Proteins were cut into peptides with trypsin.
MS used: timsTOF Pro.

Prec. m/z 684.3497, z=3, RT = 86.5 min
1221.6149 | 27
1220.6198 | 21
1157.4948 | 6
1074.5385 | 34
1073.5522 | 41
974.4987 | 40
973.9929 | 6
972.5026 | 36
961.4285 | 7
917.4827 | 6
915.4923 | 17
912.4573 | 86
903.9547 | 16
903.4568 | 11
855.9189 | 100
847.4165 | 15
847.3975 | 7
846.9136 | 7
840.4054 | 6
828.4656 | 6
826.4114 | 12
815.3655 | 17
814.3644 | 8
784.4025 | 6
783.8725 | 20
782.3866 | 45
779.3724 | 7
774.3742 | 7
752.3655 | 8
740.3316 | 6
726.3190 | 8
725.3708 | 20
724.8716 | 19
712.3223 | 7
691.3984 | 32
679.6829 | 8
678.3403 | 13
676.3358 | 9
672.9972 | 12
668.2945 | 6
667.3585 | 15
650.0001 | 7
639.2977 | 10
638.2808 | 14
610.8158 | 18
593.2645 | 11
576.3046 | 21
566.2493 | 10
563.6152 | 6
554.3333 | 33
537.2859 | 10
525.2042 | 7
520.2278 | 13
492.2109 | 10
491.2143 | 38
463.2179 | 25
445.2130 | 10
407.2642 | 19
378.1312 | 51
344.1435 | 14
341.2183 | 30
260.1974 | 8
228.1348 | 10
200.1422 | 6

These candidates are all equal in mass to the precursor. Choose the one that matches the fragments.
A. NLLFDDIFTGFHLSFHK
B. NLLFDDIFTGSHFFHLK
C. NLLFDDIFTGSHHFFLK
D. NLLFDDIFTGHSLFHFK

Answer: C

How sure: almost certain
Interpreted peaks:
ion	m/z
y2 +LK	260.1974
y3 +F	407.2642
y4 +F	554.3333
y5 +H	691.3984
y6 +H	828.4656
y7 +S	915.4923
y8 +G	972.5026
y9 +T	1073.5522
y9++	537.2859
y10 +F	1220.6198
y10++	610.8158
y11++ +I	667.3585
y12++ +D	724.8716
y13++ +D	782.3866
y14++ +F	855.9189
y15++ +L	912.4573
b2 +NL	228.1348
b3 +L	341.2183
y14-H2O++	846.9136
y14-NH3++	847.3975
y15-H2O++	903.4568
y15-NH3++	903.9547
a2	200.1422
parent-H2O+++	678.3403
int DDI	344.1435
int FDD	378.1312
int LFDD	491.2143
y12++ iso1	725.3708
y10 iso1	1221.6149